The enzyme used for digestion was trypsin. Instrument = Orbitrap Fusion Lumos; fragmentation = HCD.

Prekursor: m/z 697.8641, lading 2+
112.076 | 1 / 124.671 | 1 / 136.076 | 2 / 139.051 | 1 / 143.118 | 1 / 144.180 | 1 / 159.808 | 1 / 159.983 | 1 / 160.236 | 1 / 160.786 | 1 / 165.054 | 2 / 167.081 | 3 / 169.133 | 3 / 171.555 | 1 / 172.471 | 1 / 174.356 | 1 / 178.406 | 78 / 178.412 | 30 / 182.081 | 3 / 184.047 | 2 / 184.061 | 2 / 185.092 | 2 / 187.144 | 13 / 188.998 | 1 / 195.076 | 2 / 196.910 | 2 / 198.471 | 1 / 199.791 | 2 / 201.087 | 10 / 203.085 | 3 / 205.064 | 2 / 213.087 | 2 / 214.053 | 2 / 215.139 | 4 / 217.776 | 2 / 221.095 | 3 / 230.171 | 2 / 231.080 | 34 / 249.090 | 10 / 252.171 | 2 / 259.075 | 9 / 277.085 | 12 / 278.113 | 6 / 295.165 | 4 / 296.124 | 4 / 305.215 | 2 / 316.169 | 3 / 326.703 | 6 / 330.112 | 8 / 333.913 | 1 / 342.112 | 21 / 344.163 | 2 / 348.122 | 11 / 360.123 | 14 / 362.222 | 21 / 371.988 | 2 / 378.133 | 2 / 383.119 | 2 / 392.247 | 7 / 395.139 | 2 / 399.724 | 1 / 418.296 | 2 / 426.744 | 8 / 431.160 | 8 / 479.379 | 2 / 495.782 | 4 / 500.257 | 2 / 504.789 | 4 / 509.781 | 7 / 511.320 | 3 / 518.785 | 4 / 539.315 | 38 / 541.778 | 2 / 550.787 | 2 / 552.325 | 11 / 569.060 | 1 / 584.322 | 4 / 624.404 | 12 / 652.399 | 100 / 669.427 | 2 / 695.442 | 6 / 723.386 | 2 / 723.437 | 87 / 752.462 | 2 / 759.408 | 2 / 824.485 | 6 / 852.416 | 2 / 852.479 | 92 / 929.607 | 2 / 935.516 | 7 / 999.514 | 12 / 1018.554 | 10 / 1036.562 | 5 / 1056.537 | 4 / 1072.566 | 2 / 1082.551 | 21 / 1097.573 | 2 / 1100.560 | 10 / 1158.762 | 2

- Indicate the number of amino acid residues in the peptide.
  The peptide is 9 residues long.

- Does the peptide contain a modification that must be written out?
  Yes. The peptide carries the following: a TMTpro tag on the N-terminus and oxidation on M6.

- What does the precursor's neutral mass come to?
  The value is 1393.714 Da, the product of (m/z − 1.00728) and 2.

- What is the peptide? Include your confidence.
  (tmtpro)-SFIAEM(ox)TIY (0.99)

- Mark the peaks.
  136.076 immonium Y | 182.081 y1 | 187.144 internal-TI-CO | 201.087 internal-AE | 215.139 internal-TI | 221.095 internal-M(ox)T-CO | 231.080 internal-M(ox)T-H2O | 249.090 internal-M(ox)T | 259.075 internal-EM(ox)-H2O | 277.085 internal-EM(ox) | 295.165 y2 | 305.215 intact tag | 330.112 internal-AEM(ox)-H2O | 348.122 internal-AEM(ox) | 360.123 internal-EM(ox)T-H2O | 378.133 internal-EM(ox)T | 392.247 b1 | 511.320 a2 | 539.315 b2 | 624.404 a3 | 652.399 b3 | 695.442 a4 | 723.437 b4 | 824.485 a5 | 852.479 b5 | 935.516 b6-CH4SO | 999.514 b6 | 1036.562 b7-CH4SO | 1072.566 a7 | 1082.551 b7-H2O | 1100.560 b7

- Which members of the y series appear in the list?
  y1 and y2.

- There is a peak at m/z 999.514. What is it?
  Peak at m/z 999.514, assigned b6: the first 6 residues (SFIAEM), charge 1+.

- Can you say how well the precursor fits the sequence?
  The error is +0.9 ppm, given a calculated m/z of 697.8635.